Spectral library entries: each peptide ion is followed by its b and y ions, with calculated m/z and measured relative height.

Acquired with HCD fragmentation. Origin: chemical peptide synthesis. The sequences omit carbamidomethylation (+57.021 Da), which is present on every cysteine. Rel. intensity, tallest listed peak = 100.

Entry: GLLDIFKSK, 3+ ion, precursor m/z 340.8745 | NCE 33
147.113 <11> [y1];
171.113 <27> [b2];
234.145 <79> [y2];
255.158 <2> [y4 2+];
311.700 <6> [y5 2+];
362.240 <63> [y3];
369.213 <5> [y6 2+];
425.755 <3> [y7 2+];
509.308 <100> [y4];
622.392 <44> [y5];
737.419 <65> [y6]

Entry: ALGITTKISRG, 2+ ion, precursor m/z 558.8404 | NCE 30
185.128 <21> [b2];
232.140 <2> [y2];
242.150 <53> [b3];
319.172 <9> [y3];
331.203 <4> [y6 2+];
355.234 <11> [b4];
381.727 <23> [y7 2+];
432.257 <22> [y4];
438.269 <19> [y8 2+];
456.282 <5> [b5];
466.780 <100> [y9 2+];
521.324 <6> [b10 2+];
523.322 <31> [y10 2+];
560.352 <19> [y5];
661.399 <35> [y6];
762.447 <99> [y7];
798.508 <3> [b8];
875.531 <4> [y8];
932.552 <47> [y9]

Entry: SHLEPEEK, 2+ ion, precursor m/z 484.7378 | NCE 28
147.113 <16> [y1];
225.098 <100> [b2];
276.155 <31> [y2];
338.182 <32> [b3];
441.222 <38> [y7 2+];
467.225 <38> [b4];
502.251 <49> [y4];
631.293 <22> [y5];
693.320 <22> [b6];
744.377 <91> [y6];
822.363 <11> [b7]

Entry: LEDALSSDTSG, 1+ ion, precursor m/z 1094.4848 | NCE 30
163.071 <3> [y2];
243.134 <26> [b2];
264.119 <8> [y3];
358.161 <74> [b3];
379.146 <2> [y4];
429.198 <100> [b4];
466.178 <3> [y5];
542.282 <24> [b5];
553.210 <9> [y6];
629.314 <11> [b6];
666.294 <7> [y7];
716.346 <3> [b7];
737.331 <1> [y8];
831.373 <5> [b8];
932.421 <3> [b9]

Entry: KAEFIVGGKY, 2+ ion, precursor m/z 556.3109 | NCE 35
182.081 <100> [y1];
200.139 <18> [b2];
295.171 <5> [b5 2+];
310.176 <36> [y2];
329.182 <18> [b3];
367.198 <18> [y3];
424.219 <55> [y4];
476.250 <14> [b4];
523.287 <41> [y5];
589.334 <27> [b5];
636.372 <14> [y6];
688.403 <18> [b6];
745.424 <9> [b7];
783.440 <14> [y7];
802.446 <18> [b8];
912.483 <14> [y8];
983.520 <23> [y9]

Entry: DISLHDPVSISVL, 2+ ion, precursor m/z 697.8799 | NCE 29
132.102 <14> [y1];
229.118 <18> [b2];
231.170 <52> [y2];
316.150 <5> [b3];
318.202 <20> [y3];
389.690 <3> [b7 2+];
431.286 <3> [y4];
439.224 <9> [b8 2+];
482.740 <26> [b9 2+];
518.318 <2> [y5];
539.282 <9> [b10 2+];
566.293 <16> [b5];
582.798 <31> [b11 2+];
632.333 <4> [b12 2+];
681.320 <51> [b6];
778.373 <6> [b7];
877.441 <100> [b8];
964.473 <51> [b9];
1077.557 <24> [b10];
1079.609 <4> [y10];
1164.589 <34> [b11];
1166.642 <3> [y11];
1263.658 <3> [b12]